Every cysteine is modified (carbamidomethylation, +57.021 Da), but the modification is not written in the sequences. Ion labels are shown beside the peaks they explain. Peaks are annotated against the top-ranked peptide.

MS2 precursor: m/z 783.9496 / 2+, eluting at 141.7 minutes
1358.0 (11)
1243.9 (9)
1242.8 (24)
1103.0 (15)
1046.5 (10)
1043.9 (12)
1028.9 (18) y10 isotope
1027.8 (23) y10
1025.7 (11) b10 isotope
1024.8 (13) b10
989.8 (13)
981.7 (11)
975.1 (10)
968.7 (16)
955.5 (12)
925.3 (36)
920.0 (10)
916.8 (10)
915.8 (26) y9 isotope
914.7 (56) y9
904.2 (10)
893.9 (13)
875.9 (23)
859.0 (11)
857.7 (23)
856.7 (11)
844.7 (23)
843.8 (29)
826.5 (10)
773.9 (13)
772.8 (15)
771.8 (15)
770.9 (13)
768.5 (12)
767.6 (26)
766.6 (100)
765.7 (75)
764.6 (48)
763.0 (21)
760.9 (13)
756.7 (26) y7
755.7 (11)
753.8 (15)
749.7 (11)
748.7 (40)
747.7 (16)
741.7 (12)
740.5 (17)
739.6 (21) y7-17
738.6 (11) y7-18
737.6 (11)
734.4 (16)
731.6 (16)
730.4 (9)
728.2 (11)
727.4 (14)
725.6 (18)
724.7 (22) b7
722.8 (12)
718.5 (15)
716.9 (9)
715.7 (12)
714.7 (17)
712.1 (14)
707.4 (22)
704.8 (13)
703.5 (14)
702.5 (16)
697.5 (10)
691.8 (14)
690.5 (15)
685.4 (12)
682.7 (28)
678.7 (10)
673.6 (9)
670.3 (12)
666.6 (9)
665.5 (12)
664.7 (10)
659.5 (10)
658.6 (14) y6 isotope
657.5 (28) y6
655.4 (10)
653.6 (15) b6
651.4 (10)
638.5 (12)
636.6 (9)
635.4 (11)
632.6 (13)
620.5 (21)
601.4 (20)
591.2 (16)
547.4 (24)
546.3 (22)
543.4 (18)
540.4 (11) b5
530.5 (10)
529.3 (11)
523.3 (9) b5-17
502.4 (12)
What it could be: {"PLSNQLASVNPSLVK": 0.99}
Calculated mass: 1565.8777 Da
Mass error: +4.4 ppm
Explained intensity: 17%
Bond coverage: 6 of 14
Protein: Latent-transforming growth factor beta-binding protein 2 (LTBP2, Q14767)
Specificity: one end was not made by the enzyme

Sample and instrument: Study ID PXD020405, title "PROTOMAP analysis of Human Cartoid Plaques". Organism(s): Homo sapiens. Sample details: material: carotid atherosclerotic plaque tissue; clinical group: carotid atherosclerosis; method: SDS-PAGE in-gel tryptic digest, label-free LC-MS/MS; fraction: gel band 2. Proteolysis: trypsin. Peptide fragmentation: CID. MS2 resolution: low (0.5 m/z tolerance).